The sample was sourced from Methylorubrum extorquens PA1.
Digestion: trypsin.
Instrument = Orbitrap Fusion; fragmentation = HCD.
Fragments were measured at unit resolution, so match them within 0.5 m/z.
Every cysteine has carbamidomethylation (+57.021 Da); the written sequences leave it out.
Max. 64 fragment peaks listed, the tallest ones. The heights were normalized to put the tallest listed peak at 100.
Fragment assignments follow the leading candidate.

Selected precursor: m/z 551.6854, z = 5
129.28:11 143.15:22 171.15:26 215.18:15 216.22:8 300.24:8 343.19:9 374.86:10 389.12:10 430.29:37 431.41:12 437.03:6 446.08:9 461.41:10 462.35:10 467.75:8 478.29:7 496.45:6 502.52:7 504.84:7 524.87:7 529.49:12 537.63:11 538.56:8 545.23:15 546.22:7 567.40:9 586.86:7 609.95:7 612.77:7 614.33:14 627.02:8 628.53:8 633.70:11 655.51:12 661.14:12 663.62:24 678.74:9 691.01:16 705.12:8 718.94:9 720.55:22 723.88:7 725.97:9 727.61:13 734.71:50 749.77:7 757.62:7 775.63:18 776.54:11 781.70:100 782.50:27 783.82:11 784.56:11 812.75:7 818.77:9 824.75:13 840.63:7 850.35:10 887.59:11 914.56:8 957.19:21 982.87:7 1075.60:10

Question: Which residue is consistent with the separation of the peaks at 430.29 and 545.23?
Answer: The spacing comes out at 114.94. That corresponds to aspartate (D), residue mass 115.03.

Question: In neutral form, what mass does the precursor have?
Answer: Neutral mass = 5 × (m/z − 1.00728) = 2753.391 Da.

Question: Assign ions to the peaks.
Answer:
y3 +PAR 343.19
y4 +S 430.29
y5 +D 545.23
y8 +ENV 887.59
y10^2+ +RE 586.86
y11^2+ +H 655.51
y12^2+ +A 691.01
y13^2+ +S 734.71
y15^2+ +IV 840.63
y16^3+ +F 609.95
y21^3+ 824.75
b2 +LG 171.15
b9 1075.60
a2 143.15
y20^3+ or b7 781.70
y4 isotope 431.41
y5 isotope 546.22

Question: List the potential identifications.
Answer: LGLEPDRFFIVSAHREENVDSPAR (prob. 0.99)